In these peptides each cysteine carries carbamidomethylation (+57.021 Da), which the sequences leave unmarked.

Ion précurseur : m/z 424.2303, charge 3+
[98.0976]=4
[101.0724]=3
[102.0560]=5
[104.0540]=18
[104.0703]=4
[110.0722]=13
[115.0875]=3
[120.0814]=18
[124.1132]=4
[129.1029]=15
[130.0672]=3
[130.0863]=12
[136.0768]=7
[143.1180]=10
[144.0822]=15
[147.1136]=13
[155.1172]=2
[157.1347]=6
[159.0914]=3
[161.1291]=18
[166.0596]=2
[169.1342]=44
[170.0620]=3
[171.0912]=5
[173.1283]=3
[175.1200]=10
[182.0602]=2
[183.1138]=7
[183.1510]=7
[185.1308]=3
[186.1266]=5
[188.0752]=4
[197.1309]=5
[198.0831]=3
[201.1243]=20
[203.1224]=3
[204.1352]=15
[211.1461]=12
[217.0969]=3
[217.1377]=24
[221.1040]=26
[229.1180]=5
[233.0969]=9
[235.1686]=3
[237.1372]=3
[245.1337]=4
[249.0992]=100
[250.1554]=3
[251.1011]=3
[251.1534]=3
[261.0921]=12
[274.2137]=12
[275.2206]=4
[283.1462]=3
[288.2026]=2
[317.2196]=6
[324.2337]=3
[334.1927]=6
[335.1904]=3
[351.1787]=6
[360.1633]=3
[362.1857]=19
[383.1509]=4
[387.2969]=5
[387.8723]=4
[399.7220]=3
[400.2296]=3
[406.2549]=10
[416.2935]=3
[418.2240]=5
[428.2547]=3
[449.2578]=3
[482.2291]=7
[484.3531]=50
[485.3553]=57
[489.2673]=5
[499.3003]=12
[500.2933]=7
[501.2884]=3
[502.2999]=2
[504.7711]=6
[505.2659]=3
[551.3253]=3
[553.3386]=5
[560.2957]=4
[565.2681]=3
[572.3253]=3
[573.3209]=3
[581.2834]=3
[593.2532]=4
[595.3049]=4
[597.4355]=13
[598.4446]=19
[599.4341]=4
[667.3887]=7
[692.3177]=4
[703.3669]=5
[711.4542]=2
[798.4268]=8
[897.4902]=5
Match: LMEVMNHVLGK, 99%
Modified residues: none | Molecular formula: C55H95N15O15S2 | Monoisotopic mass: 1269.6573 Da | Error: +9.2 ppm | Explained intensity: 20% | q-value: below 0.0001 | From protein: Villin-1 (VIL1, P09327) | Location: 222-232 | Species: Homo sapiens
Peaks accounted for:
102.0560: immonium E
104.0540: immonium M
110.0722: immonium H
129.1029: y1-H2O
130.0863: y1-NH3
147.1136: y1
204.1352: y2
217.1377: a2
245.1337: b2
317.2196: y3
334.1927: y6++
399.7220: y7++
416.2935: y4
418.2240: prec-H2O+++
449.2578: y8++
504.7711: y9-H2O++
505.2659: y9-NH3++
553.3386: y5
667.3887: y6
798.4268: y7
897.4902: y8

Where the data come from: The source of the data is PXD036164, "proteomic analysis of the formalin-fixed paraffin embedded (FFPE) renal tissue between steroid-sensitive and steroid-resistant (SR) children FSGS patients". Species sampled: Homo sapiens. Sample conditions: material: kidney biopsy, formalin-fixed paraffin-embedded; clinical group: focal segmental glomerulosclerosis (children). The proteins underwent trypsin digestion. Acquired on Q Exactive HF with HCD.